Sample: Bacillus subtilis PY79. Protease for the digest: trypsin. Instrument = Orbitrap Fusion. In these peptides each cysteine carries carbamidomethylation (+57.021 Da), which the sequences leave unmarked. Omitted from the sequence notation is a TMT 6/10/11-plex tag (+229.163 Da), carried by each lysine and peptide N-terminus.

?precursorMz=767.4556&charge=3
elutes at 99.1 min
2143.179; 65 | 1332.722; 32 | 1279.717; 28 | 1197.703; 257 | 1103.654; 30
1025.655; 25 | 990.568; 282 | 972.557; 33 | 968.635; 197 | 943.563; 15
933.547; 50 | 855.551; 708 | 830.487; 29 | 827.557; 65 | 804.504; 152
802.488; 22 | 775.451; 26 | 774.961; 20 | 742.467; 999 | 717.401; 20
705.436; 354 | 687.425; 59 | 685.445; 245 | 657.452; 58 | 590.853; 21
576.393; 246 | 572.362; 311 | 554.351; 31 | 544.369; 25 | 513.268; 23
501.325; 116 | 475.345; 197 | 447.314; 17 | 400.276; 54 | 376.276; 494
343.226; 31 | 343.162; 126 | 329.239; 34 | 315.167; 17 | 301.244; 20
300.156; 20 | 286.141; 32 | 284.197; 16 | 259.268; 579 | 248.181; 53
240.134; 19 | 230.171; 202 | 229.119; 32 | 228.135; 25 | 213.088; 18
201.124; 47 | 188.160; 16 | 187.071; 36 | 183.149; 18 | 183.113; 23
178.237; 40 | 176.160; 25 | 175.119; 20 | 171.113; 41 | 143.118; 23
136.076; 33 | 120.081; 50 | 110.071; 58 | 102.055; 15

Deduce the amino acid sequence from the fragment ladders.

The precursor at m/z 767.4556 with charge 3+ has a neutral mass of 2299.345 Da.

y series from the C-terminal end, starting value H2O + H+ (19.018):
y1 376.276: +357.258 = K(+229.16)
y2 475.345: +99.069 = V
y3 576.393: +101.048 = T
y4 705.436: +129.043 = E
y5 804.504: +99.068 = V
y6 933.547: +129.043 = E
y7 990.568: +57.021 = G
y8 1103.654: +113.086 = L/I
y 1332.722: +229.068 = a mass that would fit D + N
Delta (MH+ - last y): 967.63 = residues not identified by this step

b ladder from the N-terminus, baseline proton = 1.007:
b1 329.239: +328.232 = V with the terminal +229.16
b2 400.276: +71.037 = A
b3 501.325: +101.049 = T
b4 572.362: +71.037 = A
b5 685.445: +113.083 = L/I
b6 742.467: +57.022 = G
b7 855.551: +113.084 = L/I
b8 968.635: +113.084 = L/I
b9 1025.655: +57.020 = G
b11 1197.703: +172.048 = a mass that would fit D + G

The steps fix VATALGLLG<gap 172.048>LGEVETVK, where a mass stands for residues that they leave open. L stands for leucine or isoleucine, which have the same mass.

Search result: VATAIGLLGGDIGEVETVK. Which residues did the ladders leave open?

172.048 = GD (calculated 172.048)
Whole peptide: calculated 2299.340 Da, measured 2299.345.

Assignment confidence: 0.99
Labelled peaks: 102.055 immonium E, 143.118 IG-CO internal, 171.113 IG internal, 183.113 TV-H2O internal, 187.071 GE internal, 201.124 TV internal, 228.135 LGG internal, 229.119 DI internal, 230.171 cleaved tag, 284.197 IGL internal, 286.141 GDI internal, 300.156 IGE internal, 301.244 a1, 329.239 b1, 343.162 LGGD internal, 376.276 y1, 400.276 b2, 475.345 y2, 501.325 b3, 544.369 a4, 554.351 b4-H2O, 572.362 b4, 576.393 y3, 657.452 a5, 685.445 b5, 687.425 y4-H2O, 705.436 y4, 742.467 b6, 804.504 y5, 827.557 a7, 855.551 b7, 933.547 y6, 968.635 b8, 972.557 y7-H2O, 990.568 y7, 1025.655 b9, 1103.654 y8, 1197.703 b11, 1332.722 y11